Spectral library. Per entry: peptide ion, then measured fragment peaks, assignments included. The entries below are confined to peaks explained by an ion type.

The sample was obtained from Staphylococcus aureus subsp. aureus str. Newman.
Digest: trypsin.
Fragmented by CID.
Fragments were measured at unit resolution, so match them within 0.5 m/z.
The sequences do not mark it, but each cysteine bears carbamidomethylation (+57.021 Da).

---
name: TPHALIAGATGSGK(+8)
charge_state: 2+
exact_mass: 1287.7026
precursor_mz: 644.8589
moz: [536.80, 545.83, 585.37, 633.46, 635.85, 656.43, 704.57, 769.52, 882.59, 953.66]
abundance: [43, 999, 40, 12, 136, 45, 14, 59, 85, 36]
assignment: ["y12-H2O 2+", "y12 2+", "y7", "b6", "parent-H2O 2+", "y8", "b7", "y9", "y10", "y11"]
Confidence: 99%

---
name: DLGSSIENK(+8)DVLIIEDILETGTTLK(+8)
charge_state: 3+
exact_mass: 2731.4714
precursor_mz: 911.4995
moz: [628.40, 696.82, 753.66, 757.54, 816.49, 870.62, 875.73, 891.25, 932.02, 988.76, 1053.28, 1098.66, 1209.78, 1279.75, 1290.13, 1392.93]
abundance: [395, 572, 734, 487, 179, 688, 999, 283, 528, 377, 419, 213, 398, 242, 216, 332]
assignment: ["y6", "b13 2+", "b14 2+", "y7", "b8", "y8", "b16 2+", "y16 2+", "b17 2+", "b18 2+", "b19 2+", "y10", "y11-H2O", "b12", "b24 2+", "b13"]
Confidence: 99%

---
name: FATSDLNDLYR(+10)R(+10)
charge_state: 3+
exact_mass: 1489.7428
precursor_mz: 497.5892
moz: [191.18, 219.06, 314.18, 485.54, 542.85, 586.35, 636.85, 663.32, 672.39]
abundance: [38, 53, 21, 186, 71, 194, 999, 178, 143]
assignment: ["a2", "b2", "y4 2+", "y7 2+", "y8 2+", "y9 2+", "y10 2+", "y11-H2O 2+", "y11 2+"]
Confidence: 99%